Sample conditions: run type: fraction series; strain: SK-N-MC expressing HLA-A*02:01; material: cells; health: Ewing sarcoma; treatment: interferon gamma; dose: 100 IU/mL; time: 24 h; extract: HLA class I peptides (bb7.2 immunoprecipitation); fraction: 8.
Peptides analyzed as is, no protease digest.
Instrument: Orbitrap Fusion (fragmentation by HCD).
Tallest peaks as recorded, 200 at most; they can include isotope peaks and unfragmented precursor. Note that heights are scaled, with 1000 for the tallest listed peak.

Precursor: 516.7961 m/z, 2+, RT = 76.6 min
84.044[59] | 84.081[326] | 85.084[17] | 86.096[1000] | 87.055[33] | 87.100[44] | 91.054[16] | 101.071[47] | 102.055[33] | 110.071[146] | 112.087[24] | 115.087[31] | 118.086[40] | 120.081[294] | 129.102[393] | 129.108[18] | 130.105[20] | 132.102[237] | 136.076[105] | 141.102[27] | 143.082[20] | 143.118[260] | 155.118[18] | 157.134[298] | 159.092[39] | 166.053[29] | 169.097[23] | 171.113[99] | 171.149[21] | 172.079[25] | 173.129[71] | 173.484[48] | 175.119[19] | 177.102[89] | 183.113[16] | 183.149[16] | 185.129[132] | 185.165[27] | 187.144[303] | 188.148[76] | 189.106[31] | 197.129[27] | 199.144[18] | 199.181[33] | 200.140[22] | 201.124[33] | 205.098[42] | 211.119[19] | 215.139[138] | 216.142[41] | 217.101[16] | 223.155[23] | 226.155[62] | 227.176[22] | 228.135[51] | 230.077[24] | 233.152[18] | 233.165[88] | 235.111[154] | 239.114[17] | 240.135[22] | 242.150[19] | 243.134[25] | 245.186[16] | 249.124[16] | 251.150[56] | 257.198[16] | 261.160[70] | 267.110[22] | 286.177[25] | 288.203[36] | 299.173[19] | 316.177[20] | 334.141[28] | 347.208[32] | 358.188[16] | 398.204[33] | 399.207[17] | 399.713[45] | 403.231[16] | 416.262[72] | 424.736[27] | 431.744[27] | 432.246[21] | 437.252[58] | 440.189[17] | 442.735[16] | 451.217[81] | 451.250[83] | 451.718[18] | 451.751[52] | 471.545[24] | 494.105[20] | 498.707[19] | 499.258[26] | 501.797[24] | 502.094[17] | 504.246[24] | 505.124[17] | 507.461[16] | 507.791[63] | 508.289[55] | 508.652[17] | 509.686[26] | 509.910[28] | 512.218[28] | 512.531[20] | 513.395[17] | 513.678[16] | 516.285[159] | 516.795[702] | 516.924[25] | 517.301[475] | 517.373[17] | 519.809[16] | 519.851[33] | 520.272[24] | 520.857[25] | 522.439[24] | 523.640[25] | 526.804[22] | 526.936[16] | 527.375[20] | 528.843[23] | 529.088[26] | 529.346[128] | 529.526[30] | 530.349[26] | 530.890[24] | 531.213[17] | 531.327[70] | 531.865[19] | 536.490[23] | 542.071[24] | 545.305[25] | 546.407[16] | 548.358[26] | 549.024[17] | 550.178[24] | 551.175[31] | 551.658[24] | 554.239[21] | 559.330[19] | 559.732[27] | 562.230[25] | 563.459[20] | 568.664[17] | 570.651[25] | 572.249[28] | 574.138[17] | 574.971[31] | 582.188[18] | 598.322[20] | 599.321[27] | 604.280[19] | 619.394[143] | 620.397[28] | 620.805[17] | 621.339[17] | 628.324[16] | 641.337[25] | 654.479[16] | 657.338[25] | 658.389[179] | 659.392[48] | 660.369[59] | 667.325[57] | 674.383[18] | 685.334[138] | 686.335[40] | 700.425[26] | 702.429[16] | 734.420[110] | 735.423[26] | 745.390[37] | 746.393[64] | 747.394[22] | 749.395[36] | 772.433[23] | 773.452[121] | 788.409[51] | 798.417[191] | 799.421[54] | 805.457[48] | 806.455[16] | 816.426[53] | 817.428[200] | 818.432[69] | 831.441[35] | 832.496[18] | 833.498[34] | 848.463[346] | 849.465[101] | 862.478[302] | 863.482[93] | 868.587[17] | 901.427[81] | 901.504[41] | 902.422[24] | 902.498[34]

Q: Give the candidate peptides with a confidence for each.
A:
1. GLGFELQRL (99%)

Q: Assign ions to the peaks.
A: 84.044 -> immonium E-H2O | 86.096 -> immonium L/I | 87.100 -> immonium L/I 13C | 101.071 -> immonium Q | 102.055 -> immonium E | 112.087 -> immonium R-NH3 | 120.081 -> immonium F | 132.102 -> y1 | 143.118 -> a2 | 171.113 -> b2 | 200.140 -> a3 | 228.135 -> b3 | 288.203 -> y2 | 334.141 -> internal GFE | 403.231 -> y6++ | 416.262 -> y3 | 431.744 -> y7++ | 432.246 -> y7++ 13C | 442.735 -> b8-NH3++ | 451.250 -> b8++ | 451.751 -> b8++ 13C | 504.246 -> b5 | 507.791 -> p-H2O++ | 508.289 -> p-H2O++ 13C | 516.795 -> p++ | 517.301 -> p++ 13C | 529.346 -> y4 | 530.349 -> y4 13C | 599.321 -> b6-H2O | 658.389 -> y5 | 659.392 -> y5 13C | 745.390 -> b7 | 805.457 -> y6 | 806.455 -> y6 13C | 862.478 -> y7 | 863.482 -> y7 13C
Looks chimeric with: TLAFSIHEL (2+, m/z 515.78): 215.139 -> b2 | 286.177 -> b3 | 398.204 -> y3 | 598.322 -> y5 | 816.426 -> y7